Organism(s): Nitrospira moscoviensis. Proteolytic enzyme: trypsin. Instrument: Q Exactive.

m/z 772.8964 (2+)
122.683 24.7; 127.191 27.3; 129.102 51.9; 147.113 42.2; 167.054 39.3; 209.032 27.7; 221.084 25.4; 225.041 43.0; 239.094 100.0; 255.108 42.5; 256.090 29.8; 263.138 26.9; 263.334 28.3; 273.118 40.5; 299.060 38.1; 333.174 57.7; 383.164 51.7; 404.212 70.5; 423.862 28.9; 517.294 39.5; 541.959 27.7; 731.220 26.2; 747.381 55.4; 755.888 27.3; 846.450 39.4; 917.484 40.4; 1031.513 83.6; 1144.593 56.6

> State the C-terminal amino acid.
Lysine (K)

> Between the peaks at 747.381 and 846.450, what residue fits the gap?
The observed gap, 99.069, agrees with the residue mass of valine (V), 99.068.

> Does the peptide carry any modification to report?
Negative.

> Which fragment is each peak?
147.113 y1; 333.174 y3; 404.212 y4; 517.294 y5; 747.381 y7; 846.450 y8; 917.484 y9; 273.118 b3; 129.102 y1-18; 255.108 b3-18; 256.090 b3-17; 383.164 b4-18

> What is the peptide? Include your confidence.
1. NGTQLNAVETLAGEK (prob. 99%)